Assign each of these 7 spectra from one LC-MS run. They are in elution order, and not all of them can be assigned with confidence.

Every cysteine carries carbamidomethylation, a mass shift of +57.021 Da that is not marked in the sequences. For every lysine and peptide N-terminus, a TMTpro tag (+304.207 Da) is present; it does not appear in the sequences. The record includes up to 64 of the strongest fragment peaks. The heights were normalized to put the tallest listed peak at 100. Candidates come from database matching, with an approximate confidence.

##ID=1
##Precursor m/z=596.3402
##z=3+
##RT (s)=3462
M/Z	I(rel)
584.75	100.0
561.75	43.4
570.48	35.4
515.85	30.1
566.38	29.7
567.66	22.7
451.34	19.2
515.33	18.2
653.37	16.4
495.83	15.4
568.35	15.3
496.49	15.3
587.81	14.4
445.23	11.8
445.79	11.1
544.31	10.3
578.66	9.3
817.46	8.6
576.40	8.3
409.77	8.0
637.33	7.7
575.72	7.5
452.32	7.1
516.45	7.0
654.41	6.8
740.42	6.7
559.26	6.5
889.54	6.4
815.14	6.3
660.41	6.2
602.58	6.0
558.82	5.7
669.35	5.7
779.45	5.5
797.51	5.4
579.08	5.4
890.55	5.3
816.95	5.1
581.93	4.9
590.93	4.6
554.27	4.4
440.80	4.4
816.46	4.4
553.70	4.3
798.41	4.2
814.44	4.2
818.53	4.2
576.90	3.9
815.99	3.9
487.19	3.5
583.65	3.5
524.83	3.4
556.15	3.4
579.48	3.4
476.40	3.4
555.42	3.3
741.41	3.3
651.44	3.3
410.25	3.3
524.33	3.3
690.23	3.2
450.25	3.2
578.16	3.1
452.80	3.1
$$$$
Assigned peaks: 445.23 b6(2+) | 451.34 y1 | 452.32 y1 isotope | 495.83 b7(2+) | 515.33 b8-18(2+) | 566.38 y2 | 567.66 b9(2+) | 576.40 b3 | 653.37 y3 | 654.41 y3 isotope | 740.42 y4 | 741.41 y4 isotope | 797.51 y5 | 889.54 b6
Best candidate: AVTIEATGSSDK
Estimated confidence: fairly confident, 90%
Competing matches: none in contention
Backbone bonds with an ion: 7 of 11

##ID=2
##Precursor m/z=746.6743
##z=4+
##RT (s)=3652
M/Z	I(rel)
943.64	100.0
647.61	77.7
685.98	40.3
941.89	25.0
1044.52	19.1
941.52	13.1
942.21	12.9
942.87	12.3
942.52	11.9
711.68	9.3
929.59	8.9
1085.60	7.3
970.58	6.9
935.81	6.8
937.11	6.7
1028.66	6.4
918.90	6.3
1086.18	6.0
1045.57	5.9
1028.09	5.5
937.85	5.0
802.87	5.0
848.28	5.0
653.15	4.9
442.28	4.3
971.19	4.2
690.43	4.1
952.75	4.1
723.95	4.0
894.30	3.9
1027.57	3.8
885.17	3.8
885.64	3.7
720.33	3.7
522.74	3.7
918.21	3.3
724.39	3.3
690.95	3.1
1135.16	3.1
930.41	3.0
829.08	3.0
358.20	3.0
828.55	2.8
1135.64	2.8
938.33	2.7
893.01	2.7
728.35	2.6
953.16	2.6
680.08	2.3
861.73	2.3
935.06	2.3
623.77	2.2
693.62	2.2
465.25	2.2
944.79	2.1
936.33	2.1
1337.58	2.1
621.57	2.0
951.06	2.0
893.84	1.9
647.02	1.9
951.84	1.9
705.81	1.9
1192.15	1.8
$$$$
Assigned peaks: 442.28 b1 | 647.61 y16(3+) | 685.98 y17(3+) | 690.43 y13(2+) | 929.59 b5 | 935.06 y15(2+) | 1044.52 b6 | 1045.57 b6 isotope | 1085.60 y18(2+) | 1135.16 y19(2+)
Best candidate: HCLVDDAGKPVRPTSLQVAVGR
Estimated confidence: confident, 99%
Competing matches: none in contention
Backbone bonds with an ion: 7 of 21
Organism: Streptomyces formicae

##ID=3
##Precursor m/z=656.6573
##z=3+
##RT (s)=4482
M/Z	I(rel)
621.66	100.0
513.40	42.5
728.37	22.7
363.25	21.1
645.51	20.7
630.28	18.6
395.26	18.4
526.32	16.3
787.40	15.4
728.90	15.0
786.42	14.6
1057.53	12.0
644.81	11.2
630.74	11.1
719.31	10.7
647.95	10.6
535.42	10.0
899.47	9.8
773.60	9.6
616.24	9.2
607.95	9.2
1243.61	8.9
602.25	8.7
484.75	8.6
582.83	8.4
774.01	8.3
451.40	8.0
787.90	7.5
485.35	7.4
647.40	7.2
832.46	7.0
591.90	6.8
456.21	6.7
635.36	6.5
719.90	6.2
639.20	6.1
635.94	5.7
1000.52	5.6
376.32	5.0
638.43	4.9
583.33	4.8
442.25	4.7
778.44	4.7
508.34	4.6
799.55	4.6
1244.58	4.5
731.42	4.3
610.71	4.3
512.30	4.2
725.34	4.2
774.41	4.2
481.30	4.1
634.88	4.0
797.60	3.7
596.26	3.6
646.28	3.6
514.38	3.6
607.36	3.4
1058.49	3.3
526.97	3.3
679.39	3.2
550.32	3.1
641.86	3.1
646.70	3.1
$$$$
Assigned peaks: 363.25 b4(2+) | 376.32 b1 | 395.26 y3 | 484.75 b6(2+) | 485.35 a2 | 513.40 b2 | 514.38 b2 isotope | 526.32 b7-18(2+) | 535.42 b7(2+) | 582.83 b8-18(2+) | 591.90 b8(2+) | 647.40 b9-18(2+) | 725.34 b4 | 728.37 y12(2+) | 778.44 b11-18(2+) | 786.42 y6 | 787.40 b11(2+) | 899.47 y7 | 1000.52 y8 | 1057.53 y9 | 1058.49 y9 isotope | 1243.61 y10 | 1244.58 y10 isotope
Best candidate: AHPDWGTLEFDYGR
Estimated confidence: confident, 99%
Competing matches: none in contention
Backbone bonds with an ion: 8 of 13
Organism: Streptomyces formicae

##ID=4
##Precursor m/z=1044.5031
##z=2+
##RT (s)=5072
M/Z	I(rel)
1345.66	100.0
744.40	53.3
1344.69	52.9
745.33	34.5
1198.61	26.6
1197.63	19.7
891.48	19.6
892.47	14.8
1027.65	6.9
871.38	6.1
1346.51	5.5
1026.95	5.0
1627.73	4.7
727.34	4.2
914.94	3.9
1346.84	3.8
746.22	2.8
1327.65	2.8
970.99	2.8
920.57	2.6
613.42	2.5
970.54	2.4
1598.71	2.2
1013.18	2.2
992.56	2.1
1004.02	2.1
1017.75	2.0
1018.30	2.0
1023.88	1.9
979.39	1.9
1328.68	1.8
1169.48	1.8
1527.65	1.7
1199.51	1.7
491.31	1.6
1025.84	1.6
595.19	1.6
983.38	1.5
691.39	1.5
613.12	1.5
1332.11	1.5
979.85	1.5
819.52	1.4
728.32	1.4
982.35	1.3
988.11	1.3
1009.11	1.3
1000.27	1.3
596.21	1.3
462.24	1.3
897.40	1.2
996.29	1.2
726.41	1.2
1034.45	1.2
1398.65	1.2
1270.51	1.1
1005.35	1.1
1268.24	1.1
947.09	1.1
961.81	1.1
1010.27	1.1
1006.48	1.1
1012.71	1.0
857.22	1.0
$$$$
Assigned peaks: 727.34 y7-17 | 728.32 y7-17 isotope | 744.40 y7 | 891.48 y8 | 920.57 b5 | 1197.63 b7 | 1327.65 b8-17 | 1328.68 b8-17 isotope | 1344.69 b8
Best candidate: WAEQTNYFPGQNSEL
Estimated confidence: confident, 99%
Competing matches: none in contention
Backbone bonds with an ion: 3 of 14
Organism: Streptomyces formicae

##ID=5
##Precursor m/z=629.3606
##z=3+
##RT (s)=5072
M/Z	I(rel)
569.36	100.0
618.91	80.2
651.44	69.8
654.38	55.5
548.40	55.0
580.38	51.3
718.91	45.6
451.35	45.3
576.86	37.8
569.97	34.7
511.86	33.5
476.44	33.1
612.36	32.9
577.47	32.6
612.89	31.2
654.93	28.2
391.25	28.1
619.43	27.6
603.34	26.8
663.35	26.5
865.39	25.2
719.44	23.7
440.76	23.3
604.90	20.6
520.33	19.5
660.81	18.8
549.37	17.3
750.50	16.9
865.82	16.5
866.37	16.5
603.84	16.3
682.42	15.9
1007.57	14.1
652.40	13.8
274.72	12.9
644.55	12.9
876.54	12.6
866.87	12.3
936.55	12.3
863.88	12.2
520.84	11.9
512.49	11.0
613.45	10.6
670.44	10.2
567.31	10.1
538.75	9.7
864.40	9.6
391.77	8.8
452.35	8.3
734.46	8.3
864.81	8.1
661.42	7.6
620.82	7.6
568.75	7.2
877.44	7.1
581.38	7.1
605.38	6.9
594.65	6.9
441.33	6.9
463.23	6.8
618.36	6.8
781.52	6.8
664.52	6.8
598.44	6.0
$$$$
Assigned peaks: 274.72 y2(2+) | 391.25 a2 | 451.35 y1 | 452.35 y1 isotope | 520.33 b3 or b7(2+) | 548.40 y2 | 549.37 y2 isotope | 576.86 b8(2+) | 612.36 b9(2+) | 663.35 y3 | 664.52 y3 isotope | 734.46 y4 or y10(2+) | 876.54 b6 | 877.44 b6 isotope
Best candidate: GGTAWVYLADPK
Estimated confidence: fairly confident, 85%
Competing matches: another sequence or form (doubtful, 15%)
Backbone bonds with an ion: 5 of 11
Organism: Streptomyces formicae

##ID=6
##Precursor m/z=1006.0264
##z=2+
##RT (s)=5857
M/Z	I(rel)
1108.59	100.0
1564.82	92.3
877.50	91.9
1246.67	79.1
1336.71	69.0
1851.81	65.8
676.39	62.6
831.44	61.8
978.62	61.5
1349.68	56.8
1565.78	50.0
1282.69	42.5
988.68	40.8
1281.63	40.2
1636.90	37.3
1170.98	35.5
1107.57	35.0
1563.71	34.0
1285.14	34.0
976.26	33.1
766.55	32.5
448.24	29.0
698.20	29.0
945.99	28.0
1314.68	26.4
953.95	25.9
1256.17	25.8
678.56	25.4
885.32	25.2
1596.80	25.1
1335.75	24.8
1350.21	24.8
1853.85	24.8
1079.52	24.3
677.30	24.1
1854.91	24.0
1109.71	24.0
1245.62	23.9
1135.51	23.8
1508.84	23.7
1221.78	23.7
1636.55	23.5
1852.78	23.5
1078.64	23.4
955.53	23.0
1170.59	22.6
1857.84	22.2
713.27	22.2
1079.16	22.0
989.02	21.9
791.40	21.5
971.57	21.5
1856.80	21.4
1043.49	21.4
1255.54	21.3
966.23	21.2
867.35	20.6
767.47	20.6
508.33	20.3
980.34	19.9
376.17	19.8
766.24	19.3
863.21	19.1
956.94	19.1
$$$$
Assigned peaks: 376.17 b1 | 676.39 y5 | 677.30 y5 isotope | 766.55 b5 | 767.47 b5 isotope | 791.40 y6 | 867.35 a6 | 877.50 b6-18 | 1107.57 b8 | 1245.62 y10 | 1335.75 b10 | 1564.82 y13 | 1565.78 y13 isotope
Best candidate: AAGFDEVILDVSWER
Estimated confidence: tentative, 60%
Competing matches: another sequence or form (tentative, 40%)

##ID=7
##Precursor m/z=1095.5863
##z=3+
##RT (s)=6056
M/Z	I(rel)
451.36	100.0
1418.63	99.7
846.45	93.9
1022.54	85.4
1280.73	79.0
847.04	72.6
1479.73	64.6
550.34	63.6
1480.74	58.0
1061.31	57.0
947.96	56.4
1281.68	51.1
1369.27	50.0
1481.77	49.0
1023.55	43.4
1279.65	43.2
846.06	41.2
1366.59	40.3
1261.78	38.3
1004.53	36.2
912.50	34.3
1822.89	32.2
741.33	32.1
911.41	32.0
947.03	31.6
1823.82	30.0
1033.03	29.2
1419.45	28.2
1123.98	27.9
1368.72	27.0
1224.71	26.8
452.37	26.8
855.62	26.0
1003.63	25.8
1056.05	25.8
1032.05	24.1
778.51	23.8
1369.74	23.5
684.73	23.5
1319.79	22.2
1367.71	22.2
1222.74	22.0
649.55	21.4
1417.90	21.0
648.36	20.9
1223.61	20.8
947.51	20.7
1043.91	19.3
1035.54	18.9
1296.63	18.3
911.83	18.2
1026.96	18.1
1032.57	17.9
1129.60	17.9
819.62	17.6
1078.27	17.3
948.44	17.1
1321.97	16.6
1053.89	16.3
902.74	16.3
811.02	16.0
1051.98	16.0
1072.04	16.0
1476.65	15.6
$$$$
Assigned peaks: 451.36 y1 | 452.37 y1 isotope | 550.34 y2 | 648.36 b10(2+) | 649.55 y3 | 778.51 y4 | 819.62 b14(2+) | 846.06 b15-18(2+) | 911.41 b16(2+) | 947.03 b17(2+) | 1003.63 b18(2+) | 1004.53 y6-18 | 1022.54 y6 | 1023.55 y6 isotope | 1032.05 b19(2+) | 1123.98 y20(2+) | 1222.74 y8 | 1223.61 y8 isotope | 1279.65 y9 | 1280.73 y23(2+) | 1366.59 b11 | 1367.71 b11 isotope | 1417.90 b26(2+) | 1479.73 b12 | 1480.74 b12 isotope
Best candidate: AYADANEANAAIGTAIALGSLDEEVVK
Estimated confidence: fairly confident, 90%
Competing matches: none in contention
Backbone bonds with an ion: 15 of 26
Organism: Streptomyces formicae

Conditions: Sample: Streptomyces formicae. Protein cleavage by trypsin. Run on Orbitrap Eclipse, fragmented with CID. Fragments were measured at unit resolution, so match them within 0.5 m/z.